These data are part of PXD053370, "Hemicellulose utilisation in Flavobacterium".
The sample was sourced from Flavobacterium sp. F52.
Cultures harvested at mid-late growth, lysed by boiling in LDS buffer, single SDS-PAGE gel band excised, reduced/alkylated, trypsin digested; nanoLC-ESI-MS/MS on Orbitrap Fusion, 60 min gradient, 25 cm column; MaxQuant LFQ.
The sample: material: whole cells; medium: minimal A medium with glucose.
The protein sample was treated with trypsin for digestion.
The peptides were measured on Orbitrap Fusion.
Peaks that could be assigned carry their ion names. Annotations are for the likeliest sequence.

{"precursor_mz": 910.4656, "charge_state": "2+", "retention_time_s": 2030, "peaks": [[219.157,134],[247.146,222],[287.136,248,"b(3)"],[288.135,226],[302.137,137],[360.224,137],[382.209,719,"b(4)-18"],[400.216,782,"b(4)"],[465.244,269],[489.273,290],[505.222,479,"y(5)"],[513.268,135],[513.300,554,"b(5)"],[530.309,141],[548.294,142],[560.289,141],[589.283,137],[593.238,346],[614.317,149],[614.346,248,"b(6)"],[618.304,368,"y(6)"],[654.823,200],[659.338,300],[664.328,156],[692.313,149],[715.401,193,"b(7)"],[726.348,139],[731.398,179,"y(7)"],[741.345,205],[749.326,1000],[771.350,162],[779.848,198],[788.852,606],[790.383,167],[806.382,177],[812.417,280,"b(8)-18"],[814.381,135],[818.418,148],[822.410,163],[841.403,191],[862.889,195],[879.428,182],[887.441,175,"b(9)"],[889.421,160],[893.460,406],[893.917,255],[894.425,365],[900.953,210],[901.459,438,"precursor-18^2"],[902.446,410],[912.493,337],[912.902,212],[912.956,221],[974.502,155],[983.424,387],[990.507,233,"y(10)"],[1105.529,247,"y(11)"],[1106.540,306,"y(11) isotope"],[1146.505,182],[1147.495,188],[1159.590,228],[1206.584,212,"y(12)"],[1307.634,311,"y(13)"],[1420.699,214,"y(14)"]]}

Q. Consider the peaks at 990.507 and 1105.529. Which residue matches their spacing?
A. The distance between the peaks is 115.022, which fits the residue mass of aspartate (D), 115.027.

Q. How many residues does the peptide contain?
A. Residues: 18.

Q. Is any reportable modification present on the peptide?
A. None to report.

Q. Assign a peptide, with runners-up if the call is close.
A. GQTIITTDGTTLLGADDK
Match probability: 0.90
Runners-up: GQTLITTDGTTLLGADDK, 0.05
These differ only by I and L, which have the same mass.

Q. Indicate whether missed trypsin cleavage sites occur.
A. Zero.